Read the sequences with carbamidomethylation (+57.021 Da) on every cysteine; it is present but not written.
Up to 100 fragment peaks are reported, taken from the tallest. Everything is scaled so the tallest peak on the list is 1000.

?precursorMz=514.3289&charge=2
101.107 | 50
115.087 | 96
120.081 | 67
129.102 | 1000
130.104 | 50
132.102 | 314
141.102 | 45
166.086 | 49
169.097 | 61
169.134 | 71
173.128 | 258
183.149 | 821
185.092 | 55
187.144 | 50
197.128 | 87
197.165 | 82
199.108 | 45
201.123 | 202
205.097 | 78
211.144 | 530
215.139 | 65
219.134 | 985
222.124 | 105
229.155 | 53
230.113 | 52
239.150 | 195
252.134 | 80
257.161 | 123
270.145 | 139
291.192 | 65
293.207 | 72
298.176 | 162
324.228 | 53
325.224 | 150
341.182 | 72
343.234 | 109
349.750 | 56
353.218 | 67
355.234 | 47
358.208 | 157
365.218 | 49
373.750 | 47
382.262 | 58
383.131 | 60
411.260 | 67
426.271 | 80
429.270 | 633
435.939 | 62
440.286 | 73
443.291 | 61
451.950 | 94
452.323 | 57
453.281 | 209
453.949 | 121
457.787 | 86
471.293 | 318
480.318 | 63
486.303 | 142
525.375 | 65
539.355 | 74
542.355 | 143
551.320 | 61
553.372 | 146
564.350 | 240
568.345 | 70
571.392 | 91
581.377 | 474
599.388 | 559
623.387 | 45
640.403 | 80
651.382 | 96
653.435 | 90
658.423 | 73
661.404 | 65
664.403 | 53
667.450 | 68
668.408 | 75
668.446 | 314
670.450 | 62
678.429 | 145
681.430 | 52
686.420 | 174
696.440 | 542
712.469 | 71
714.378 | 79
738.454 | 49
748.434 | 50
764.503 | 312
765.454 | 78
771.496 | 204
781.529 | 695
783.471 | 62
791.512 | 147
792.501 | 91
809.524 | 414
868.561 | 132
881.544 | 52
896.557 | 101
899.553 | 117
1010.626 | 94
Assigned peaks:
132.10 → y1 +L
219.13 → y2 +S
429.27 → y4 +PI
542.36 → y5 +L
670.45 → y6 +K
771.50 → y7 +T
899.55 → y8 +Q
257.16 → b2 +KQ
358.21 → b3 +T
486.30 → b4 +K
599.39 → b5 +L
696.44 → b6 +P
809.52 → b7 +I
896.56 → b8 +S
201.12 → y2-18
411.26 → y4-18
881.54 → y8-18
239.15 → b2-18
341.18 → b3-17
581.38 → b5-18
291.19 → b5-18^2
678.43 → b6-18
791.51 → b7-18
792.50 → b7-17
101.11 → a1
571.39 → a5
668.45 → a6
781.53 → a7
868.56 → a8
298.18 → int(PIS)
324.23 → int(LPI)
325.22 → int(TKL-18)
343.23 → int(TKL)
440.29 → int(TKLP)
452.32 → int(KLPI)
471.29 → int(QTKL)
Putative peptide: KQTKLPISL
Match probability: 99%
Modified residues: none; Mass error: -0.5 ppm; Backbone bonds with an ion: 8 of 8; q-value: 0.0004; Taxon: Caenorhabditis elegans; Precursor neutral mass: 1026.643 Da; Order taken from the database: none

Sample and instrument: The sample analysed here came from Caenorhabditis elegans. The enzyme used for digestion was chymotrypsin.